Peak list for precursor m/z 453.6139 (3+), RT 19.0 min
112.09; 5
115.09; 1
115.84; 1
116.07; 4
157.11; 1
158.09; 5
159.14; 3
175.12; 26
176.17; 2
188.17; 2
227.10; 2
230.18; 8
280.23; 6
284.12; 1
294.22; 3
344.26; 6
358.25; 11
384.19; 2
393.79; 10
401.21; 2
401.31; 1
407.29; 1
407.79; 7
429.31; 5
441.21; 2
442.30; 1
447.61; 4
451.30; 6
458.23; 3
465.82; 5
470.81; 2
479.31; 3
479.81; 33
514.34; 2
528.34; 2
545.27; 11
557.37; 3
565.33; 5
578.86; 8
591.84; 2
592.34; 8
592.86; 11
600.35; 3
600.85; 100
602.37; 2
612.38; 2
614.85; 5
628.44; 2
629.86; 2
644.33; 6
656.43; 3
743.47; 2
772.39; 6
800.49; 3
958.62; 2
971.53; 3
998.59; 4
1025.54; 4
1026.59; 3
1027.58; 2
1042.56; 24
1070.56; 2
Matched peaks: 112.09 [imm(R-NH3)], 158.09 [y1-NH3], 175.12 [y1], 294.22 [b1^2], 358.25 [b2^2], 384.19 [y3-NH3], 401.21 [y3], 407.79 [b3^2], 441.21 [y4-NH3], 442.30 [b4-H2O^2], 447.61 [precursor-H2O^3], 451.30 [b4^2], 458.23 [y4], 470.81 [b5-H2O^2], 479.81 [b5^2], 528.34 [b6^2], 545.27 [y5], 592.86 [b7^2], 644.33 [y6], 772.39 [y7], 958.62 [b5]
What it could be:
- (tmt)-K(tmt)QVSGPER | more likely than not, 80%
Precursor neutral mass: 1357.820 Da

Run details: Derived from Mus musculus. Experimental condition: strain: C57BL/6N; sex: male and female mixed in TMT set. The enzyme used for digestion was trypsin. Spectra were recorded on Orbitrap Exploris 240 using HCD fragmentation.